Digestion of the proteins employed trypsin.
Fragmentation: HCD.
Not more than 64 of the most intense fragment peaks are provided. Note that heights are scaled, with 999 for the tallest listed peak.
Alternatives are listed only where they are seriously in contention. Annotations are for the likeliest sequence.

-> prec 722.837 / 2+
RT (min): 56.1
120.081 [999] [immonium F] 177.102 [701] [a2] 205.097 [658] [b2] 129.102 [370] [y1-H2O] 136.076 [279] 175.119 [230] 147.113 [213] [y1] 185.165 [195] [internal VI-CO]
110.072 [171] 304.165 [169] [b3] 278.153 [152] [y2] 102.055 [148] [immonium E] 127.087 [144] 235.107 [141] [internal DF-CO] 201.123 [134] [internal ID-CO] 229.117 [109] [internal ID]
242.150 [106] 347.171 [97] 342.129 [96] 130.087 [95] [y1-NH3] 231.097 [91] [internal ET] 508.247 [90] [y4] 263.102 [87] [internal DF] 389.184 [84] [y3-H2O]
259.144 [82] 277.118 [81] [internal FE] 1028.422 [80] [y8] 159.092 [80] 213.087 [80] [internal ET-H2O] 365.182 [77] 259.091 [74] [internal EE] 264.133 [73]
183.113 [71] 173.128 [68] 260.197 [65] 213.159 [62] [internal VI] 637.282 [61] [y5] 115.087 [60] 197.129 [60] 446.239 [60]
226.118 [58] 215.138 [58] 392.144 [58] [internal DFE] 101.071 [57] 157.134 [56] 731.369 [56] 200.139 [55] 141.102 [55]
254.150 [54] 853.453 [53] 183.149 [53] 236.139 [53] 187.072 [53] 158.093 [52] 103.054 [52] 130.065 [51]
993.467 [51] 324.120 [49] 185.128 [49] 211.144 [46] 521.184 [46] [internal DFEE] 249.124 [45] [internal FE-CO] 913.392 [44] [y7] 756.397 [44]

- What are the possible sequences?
  GFVIDFEETEMK
ID confidence: 0.99
Competing matches: none

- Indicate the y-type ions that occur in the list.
  y1, y2, y4, y5, y7 and y8.

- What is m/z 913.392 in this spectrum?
  m/z 913.392: y7, the last 7 residues (FEETEMK), charge 1+.